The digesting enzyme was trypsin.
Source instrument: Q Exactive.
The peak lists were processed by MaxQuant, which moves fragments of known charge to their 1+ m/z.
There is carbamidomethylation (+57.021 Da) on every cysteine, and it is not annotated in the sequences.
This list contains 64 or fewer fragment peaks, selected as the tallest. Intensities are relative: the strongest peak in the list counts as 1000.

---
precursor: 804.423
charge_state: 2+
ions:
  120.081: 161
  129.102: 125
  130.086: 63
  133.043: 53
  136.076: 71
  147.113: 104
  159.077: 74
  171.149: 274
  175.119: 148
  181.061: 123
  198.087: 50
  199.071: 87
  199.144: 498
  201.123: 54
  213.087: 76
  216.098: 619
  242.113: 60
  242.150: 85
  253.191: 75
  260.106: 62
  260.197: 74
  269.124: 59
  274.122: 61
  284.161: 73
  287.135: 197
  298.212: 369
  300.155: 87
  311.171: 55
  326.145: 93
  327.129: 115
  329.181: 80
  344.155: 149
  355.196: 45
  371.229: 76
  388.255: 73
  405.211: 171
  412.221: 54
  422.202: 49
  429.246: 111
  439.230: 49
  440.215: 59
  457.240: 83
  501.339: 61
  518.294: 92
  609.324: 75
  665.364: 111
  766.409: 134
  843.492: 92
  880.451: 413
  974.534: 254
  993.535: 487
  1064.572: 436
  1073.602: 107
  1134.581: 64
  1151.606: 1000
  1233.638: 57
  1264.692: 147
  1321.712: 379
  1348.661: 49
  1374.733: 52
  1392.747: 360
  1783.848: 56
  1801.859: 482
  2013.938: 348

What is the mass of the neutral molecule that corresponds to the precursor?
1606.831 Da, obtained as 2 × (m/z − 1.00728).

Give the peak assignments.
175.119 y1 +R; 405.211 y3 +TE; 518.294 y4 +L; 665.364 y5 +F; 766.409 y6 +T; 880.451 y7 +N; 993.535 y8 +L; 1064.572 y9 +A; 1151.606 y10 +S; 1264.692 y11 +L; 1321.712 y12 +G; 1392.747 y13 +A; 216.098 b2 +SQ; 287.135 b3 +A; 344.155 b4 +G; 457.240 b5 +L; 1134.581 y10-NH3; 1374.733 y13-H2O; 198.087 b2-H2O; 199.071 b2-NH3; 269.124 b3-H2O; 326.145 b4-H2O; 327.129 b4-NH3; 439.230 b5-H2O; 440.215 b5-NH3; 429.246 a5; 159.077 int. SA; 201.123 int. LS; 242.150 int. AGL; 311.171 int. LNT-H2O; 329.181 int. LNT; 120.081 Imm-F

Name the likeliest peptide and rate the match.
SQAGLSALNTFLTER, probability 0.99

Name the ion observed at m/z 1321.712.
Ion: y12. m/z: 1321.712. Corresponds to the last 12 residues (GLSALNTFLTER), charge 1+.

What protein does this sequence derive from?
Elongation factor 1 beta central acidic region eukaryote domain-containing protein (NEMVEDRAFT_v1g173281, A7SQR0), residues 8 to 22.